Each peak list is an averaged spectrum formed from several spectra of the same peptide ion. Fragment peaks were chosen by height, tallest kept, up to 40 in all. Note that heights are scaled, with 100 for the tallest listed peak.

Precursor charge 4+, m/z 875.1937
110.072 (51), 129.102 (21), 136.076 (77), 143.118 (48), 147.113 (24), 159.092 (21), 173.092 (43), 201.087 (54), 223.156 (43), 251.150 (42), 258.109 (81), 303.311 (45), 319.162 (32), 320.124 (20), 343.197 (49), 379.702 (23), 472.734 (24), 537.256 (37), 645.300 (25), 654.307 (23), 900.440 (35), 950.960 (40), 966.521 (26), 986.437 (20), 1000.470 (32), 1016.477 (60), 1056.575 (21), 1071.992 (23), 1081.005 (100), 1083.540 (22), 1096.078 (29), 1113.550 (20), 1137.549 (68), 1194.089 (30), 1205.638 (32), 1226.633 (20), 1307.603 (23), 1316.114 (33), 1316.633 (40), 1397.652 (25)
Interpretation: HILQEHADEFSPYWYELGLLHFLNGELVK, good, 90%
PTMs: none; Calculated monoisotopic mass: 3496.7456 Da; Intensity explained: 33%; Bond coverage: 7 of 28
Peak identities: 110.072 imm H, 129.102 y1-18, 136.076 imm Y, 147.113 y1, 159.092 imm W, 223.156 a2, 251.150 b2, 379.702 b6^2, 472.734 b8^2, 537.256 b9^2, 645.300 b11-18^2, 654.307 b11^2, 1056.575 y9, 1096.078 y18^2, 1307.603 b11

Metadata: Sample: Escherichia coli. These are HCD spectra.